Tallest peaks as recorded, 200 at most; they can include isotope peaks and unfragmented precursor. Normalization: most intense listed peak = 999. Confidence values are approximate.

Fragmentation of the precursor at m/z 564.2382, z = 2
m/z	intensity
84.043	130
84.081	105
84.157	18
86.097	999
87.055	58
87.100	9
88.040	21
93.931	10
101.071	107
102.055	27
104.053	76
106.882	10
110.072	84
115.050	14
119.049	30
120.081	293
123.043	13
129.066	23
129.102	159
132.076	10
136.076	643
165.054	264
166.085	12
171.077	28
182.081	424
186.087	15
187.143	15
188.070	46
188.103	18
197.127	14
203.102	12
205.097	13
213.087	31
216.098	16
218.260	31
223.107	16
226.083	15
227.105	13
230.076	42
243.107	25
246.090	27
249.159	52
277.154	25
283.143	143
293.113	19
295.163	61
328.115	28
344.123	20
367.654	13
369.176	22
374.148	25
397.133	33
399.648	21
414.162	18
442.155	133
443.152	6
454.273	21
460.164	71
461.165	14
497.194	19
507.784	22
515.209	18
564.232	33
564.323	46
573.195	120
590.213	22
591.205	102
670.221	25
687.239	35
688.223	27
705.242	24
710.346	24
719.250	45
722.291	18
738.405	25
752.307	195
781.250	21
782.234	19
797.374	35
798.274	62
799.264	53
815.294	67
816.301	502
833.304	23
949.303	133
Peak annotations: y1 +Y = 182.081, y2 +I = 295.163, b4 = 460.164, b5 +M = 591.205, b6 +N = 705.242, b7 +Q = 833.304, y2-H2O = 277.154, b2-H2O = 213.087, b3-H2O = 328.115, b4-H2O = 442.155, b5-H2O = 573.195, b6-H2O = 687.239, b6-NH3 = 688.223, b7-H2O = 815.294, a1 = 102.055, a2 = 203.102, prec 2+ = 564.232, internal DN = 230.076, internal NQ = 243.107, internal NM = 246.090, internal MNQ = 374.148, Imm-E-H2O = 84.043, Imm-L/I = 86.097, Imm-N = 87.055, Imm-D = 88.040, Imm-Q = 101.071, Imm-M = 104.053, Imm-Y = 136.076, Imm-L/I M+1 = 87.100, b4 M+1 = 461.165
Interpretation: ETDNMNQIY, confident
Intensity explained: 54%
Bond coverage: 5 of 8
Protein: Serine/threonine-protein phosphatase 5 (PPP5C, P53041)
Neutral mass: 1126.462 Da
Stretches of unproven order: E1-N4

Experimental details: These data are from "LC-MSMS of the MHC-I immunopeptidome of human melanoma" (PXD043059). The material is from Homo sapiens. Recorded for this sample: extract: MHC class I immunoprecipitated peptides. The peptides under study were measured in the absence of a protease digestion step. MS instrument: orbitrap.